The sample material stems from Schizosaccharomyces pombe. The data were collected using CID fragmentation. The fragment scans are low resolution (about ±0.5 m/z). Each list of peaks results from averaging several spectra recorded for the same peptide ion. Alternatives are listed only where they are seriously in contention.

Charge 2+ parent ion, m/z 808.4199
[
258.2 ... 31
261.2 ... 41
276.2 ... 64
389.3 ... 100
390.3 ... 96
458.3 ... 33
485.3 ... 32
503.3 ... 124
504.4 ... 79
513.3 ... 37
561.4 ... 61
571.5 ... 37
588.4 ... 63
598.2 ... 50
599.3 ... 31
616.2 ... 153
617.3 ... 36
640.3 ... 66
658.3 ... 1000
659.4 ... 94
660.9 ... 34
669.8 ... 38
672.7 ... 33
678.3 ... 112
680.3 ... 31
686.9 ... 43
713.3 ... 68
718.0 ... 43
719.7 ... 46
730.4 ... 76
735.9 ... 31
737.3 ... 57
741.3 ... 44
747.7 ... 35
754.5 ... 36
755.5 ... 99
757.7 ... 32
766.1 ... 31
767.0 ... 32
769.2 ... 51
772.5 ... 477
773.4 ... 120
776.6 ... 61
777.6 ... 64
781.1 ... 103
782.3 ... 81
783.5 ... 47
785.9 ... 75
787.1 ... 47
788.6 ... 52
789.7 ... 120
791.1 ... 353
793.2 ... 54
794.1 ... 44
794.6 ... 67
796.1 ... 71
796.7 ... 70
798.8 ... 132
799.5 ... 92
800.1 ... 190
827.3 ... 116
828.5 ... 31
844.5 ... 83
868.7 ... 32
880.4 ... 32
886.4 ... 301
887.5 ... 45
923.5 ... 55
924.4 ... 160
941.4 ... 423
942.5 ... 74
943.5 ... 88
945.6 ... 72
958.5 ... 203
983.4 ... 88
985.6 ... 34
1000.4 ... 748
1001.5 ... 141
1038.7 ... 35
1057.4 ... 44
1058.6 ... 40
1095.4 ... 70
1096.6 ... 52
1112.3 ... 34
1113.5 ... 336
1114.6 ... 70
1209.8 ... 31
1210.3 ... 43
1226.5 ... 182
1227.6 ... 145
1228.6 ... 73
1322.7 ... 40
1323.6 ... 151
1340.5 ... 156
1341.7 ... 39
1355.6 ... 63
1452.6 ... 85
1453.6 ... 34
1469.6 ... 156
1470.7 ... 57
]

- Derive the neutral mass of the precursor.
  1614.825 Da, obtained as 2 × (m/z − 1.00728).

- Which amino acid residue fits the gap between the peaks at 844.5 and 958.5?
  Spacing 114.0 -> asparagine (N), residue mass 114.0.

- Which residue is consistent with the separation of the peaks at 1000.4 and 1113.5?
  The match is leucine or isoleucine (L/I): gap 113.1, residue mass 113.1.

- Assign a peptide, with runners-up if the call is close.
  LFELLNNNPGDIEK
How sure: near certain
Close rivals: none close

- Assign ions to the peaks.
  y6 658.3 | y9 1000.4 | y7 772.5 | b8-NH3 941.4 | y10 1113.5 | y8 886.4 | b8 958.5 | y11 1226.5 | b13 1469.6 | b12 1340.5 | b5 616.2 | b12-NH3 1323.6 | y9 13C 1001.5 | b4 503.3 | y7 13C 773.4 | b7-NH3 827.3 | y12 2+ 678.3 | y3 389.3 | y6 13C 659.4 | precursor-H2O 2+ 799.5 | y9-NH3 983.4 | b13-NH3 1452.6 | b7 844.5 | b6 730.4 | b8-NH3 13C 942.5 | y10 13C 1114.6 | b6-NH3 713.3 | y6-H2O 640.3 | y2 276.2 | y12 1355.6 | a5 588.4 | y5 561.4 | b13 13C 1470.7 | b5-H2O 598.2 | y8 13C 887.5 | b2 261.2 | b12-H2O 1322.7 | b12 13C 1341.7 | b5 13C 617.3 | b13-NH3 13C 1453.6 | b4-H2O 485.3 | y2-H2O 258.2

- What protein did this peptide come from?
  Asparagine synthetase domain-containing protein C4F6.11c (SPBC4F6.11c, O74397), residues 106 to 119.

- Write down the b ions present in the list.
  b2, b4, b5, b6, b7, b8, b12 and b13.

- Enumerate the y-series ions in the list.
  y2, y3, y5, y6, y7, y8, y9, y10, y11 and y12.

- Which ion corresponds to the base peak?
  Peak m/z 658.3 -> y6: the last 6 residues (PGDIEK), charge 1+.